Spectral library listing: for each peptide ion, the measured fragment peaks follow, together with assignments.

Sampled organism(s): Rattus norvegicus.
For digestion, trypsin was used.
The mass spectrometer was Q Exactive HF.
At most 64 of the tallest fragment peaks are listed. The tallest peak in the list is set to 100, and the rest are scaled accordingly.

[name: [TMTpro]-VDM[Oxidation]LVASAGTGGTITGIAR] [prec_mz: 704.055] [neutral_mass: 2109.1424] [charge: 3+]
110.071  6
159.076  5 (internal AS)
175.119  9 (y(1))
305.214  6 (cleaved tag)
388.288  5
404.283  6 (b(1))
410.226  8
439.752  12
517.309  13 (y(5))
519.310  17 (b(2))
577.379  6
581.393  5
602.347  9 (b(3)-CH4SO)
630.392  8 (y(6))
665.342  5
666.345  100 (b(3))
706.369  25
715.431  9 (b(4)-CH4SO)
731.441  7 (y(7))
737.516  19
751.432  11 (a(4))
778.426  5
779.429  90 (b(4))
788.462  18 (y(8))
814.499  5 (b(5)-CH4SO)
819.453  17
831.511  8
832.504  12
845.484  35 (y(9))
850.503  7 (a(5))
878.497  15 (b(5))
905.642  9
918.519  7
933.637  12
946.531  17 (y(10))
949.535  13 (b(6))
985.542  14 (y(11)-H2O)
987.598  5
1003.553  52 (y(11))
1018.555  4 (b(7)-H2O)
1032.706  11
1047.563  7
1056.577  7 (y(12)-H2O)
1074.589  12 (y(12))
1119.632  6
1122.645  5
1143.611  10 (y(13)-H2O)
1146.626  8
1147.733  51
1150.639  7
1161.622  18 (y(13))
1172.758  10
1214.648  14 (y(14)-H2O)
1216.754  26
1218.703  5
1221.713  4
1232.659  23 (y(14))
1245.713  9
1249.726  11
1279.769  45
1307.764  48
1315.824  5
1378.838  11
1406.852  22
Confidence in the match: 0.99

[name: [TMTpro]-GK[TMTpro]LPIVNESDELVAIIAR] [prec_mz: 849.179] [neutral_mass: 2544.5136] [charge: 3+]
110.071  5
120.081  5
136.076  2
175.119  6 (y(1))
230.170  5
233.180  3
305.215  5 (cleaved tag)
323.226  3
348.257  2
388.288  2
451.320  9
484.186  9
502.197  7
543.362  4 (y(5))
548.373  10
564.405  2
631.255  3
635.406  5
642.430  3 (y(6))
719.493  2
732.458  13
747.488  5
750.498  5
755.515  5 (y(7))
794.539  5 (b(2))
863.498  5
879.628  5 (a(3))
884.557  13 (y(8))
907.623  15 (b(3))
957.625  6
999.585  4 (y(9))
1004.675  2 (b(4))
1058.701  3
1083.576  2
1086.616  11 (y(10))
1089.765  10 (a(5))
1117.759  16 (b(5))
1215.659  6 (y(11))
1216.828  10 (b(6))
1312.678  2 (y(12)-NH3)
1329.703  19 (y(12))
1330.873  5 (b(7))
1428.771  15 (y(13))
1459.914  6 (b(8))
1541.854  3 (y(14))
1638.907  27 (y(15))
1661.974  6 (b(10))
1740.974  3
1751.992  4 (y(16))
1791.016  11 (b(11))
1854.063  2
1904.101  7 (b(12))
2002.166  4
2074.205  3 (b(14))
2224.250  4
2241.320  3
2313.346  3
2315.356  3
2367.365  7
2371.382  4
2385.389  100
2414.386  3
2527.496  7
2544.521  72
Confidence in the match: 0.99

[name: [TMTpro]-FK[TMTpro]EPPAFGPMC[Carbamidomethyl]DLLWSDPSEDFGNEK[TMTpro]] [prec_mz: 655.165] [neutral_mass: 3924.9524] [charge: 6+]
120.081  76 (immonium F)
155.082  5 (internal GP)
157.097  7 (internal PS-CO)
159.092  53 (immonium W)
167.081  7 (internal PS-H2O)
185.092  10 (internal PS)
201.106  4
230.170  6
235.108  4
266.151  4 (internal PPA)
276.065  7 (internal C[Carbamidomethyl]D)
296.125  7 (internal PSE-H2O)
305.214  15 (cleaved tag)
314.135  5 (internal PSE)
332.109  5 (internal SED)
388.288  11
389.148  5 (internal C[Carbamidomethyl]DL)
411.151  4
429.162  24 (internal DPSE)
451.320  40 (y(1))
452.283  6 (b(1))
504.158  15 (internal PMC[Carbamidomethyl]D)
532.342  8
556.313  6
561.179  7
562.352  12 (y(2)-H2O)
565.363  4
580.363  20 (y(2))
645.427  7
662.410  4
677.379  4 (y(3)-NH3)
694.406  8 (y(3))
732.445  6
734.401  12 (y(4)-NH3)
751.427  19 (y(4))
783.411  5
821.452  5
853.491  7
855.981  4 (b(10)^2)
856.499  8
866.485  5
881.468  4 (y(5)-NH3)
884.585  18 (b(2))
898.495  7 (y(5))
911.451  4
912.453  15
973.390  8
985.633  11 (a(3))
1013.524  5 (y(6))
1013.628  100 (b(3))
1110.681  35 (b(4))
1117.632  4
1121.645  5
1179.743  8 (a(5))
1207.734  5 (b(5))
1250.776  21 (a(6))
1260.760  7 (b(6)-H2O)
1278.771  78 (b(6))
1326.650  5 (y(9))
1397.845  14 (a(7))
1425.840  36 (b(7))
1482.861  85 (b(8))
1635.965  6
1986.011  19 (b(12))
Confidence in the match: 0.99

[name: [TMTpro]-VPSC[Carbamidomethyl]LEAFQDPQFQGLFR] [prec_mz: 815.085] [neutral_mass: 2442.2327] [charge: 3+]
110.071  3
115.087  2
120.081  23 (immonium F)
136.076  2
165.102  2
175.119  6 (y(1))
191.118  3
226.119  6 (internal PQ)
230.170  2
236.103  2
243.134  5 (internal LE)
244.093  3 (internal QD)
276.135  3 (internal FQ)
305.161  2 (y(2)-NH3)
305.215  4 (cleaved tag)
322.188  4 (y(2))
323.225  2
341.147  1 (internal QDP)
345.123  2 (internal PSC[Carbamidomethyl])
348.257  5
373.187  2 (internal PQF)
374.135  2
376.288  5 (a(1))
391.161  3 (internal FQD)
403.165  1 (internal C[Carbamidomethyl]LE)
404.283  41 (b(1))
451.320  4
492.293  8 (y(4))
501.246  2 (internal PQFQ)
505.331  1
570.358  6 (b(3)-H2O)
587.250  4 (internal PSC[Carbamidomethyl]LE)
587.384  3
588.368  7 (b(3))
603.325  2 (y(5)-NH3)
605.395  2
620.352  6 (y(5))
639.379  6
657.390  17
658.288  3 (internal PSC[Carbamidomethyl]LEA)
720.404  3 (a(4))
730.388  10 (b(4)-H2O)
748.398  35 (b(4))
767.421  13 (y(6))
770.474  9
833.490  2 (a(5))
861.483  13 (b(5))
869.541  2
878.451  3 (y(7)-NH3)
895.479  6 (y(7))
962.532  2 (a(6))
975.506  6 (y(8)-NH3)
990.526  15 (b(6))
992.532  100 (y(8))
1061.563  12 (b(7))
1089.539  2 (y(9)-H2O)
1107.559  17 (y(9))
1208.632  2 (b(8))
1218.592  5 (y(10)-NH3)
1235.618  11 (y(10))
1382.687  8 (y(11))
1453.724  6 (y(12))
1582.764  2 (y(13))
2443.354  3
Confidence in the match: 0.99